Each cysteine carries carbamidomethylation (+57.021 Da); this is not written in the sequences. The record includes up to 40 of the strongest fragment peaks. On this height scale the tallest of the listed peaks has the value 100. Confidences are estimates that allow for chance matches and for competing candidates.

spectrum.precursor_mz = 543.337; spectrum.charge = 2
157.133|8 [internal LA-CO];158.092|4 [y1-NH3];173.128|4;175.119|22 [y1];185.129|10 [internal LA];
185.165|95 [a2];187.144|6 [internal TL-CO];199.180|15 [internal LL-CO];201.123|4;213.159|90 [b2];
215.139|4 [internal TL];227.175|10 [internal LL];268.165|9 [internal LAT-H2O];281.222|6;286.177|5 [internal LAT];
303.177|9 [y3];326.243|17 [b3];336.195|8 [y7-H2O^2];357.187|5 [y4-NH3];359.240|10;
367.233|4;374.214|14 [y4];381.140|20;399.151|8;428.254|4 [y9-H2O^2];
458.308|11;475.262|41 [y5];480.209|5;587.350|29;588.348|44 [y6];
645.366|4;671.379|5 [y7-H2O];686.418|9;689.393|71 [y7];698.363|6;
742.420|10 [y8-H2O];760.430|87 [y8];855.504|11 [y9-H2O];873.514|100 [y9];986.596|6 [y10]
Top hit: VLLATLTAGAR
Match probability: 99%
PTMs: none
Theoretical neutral mass: 1084.6604 Da
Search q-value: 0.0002
Source protein: Putative acetyl-hydrolase LipR (lipR, P9WK85)
Observed mass: 1084.659 Da
Residues the ladder does not order: G9-A10

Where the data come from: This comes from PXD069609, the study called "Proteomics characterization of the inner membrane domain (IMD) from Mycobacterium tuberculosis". Origin (species): Mycobacterium tuberculosis TBR27. Conditions of this sample: material: inner membrane domain fraction; medium: Middlebrook 7H9 with OADC. Digestion protease: trypsin. These spectra were measured on Q Exactive.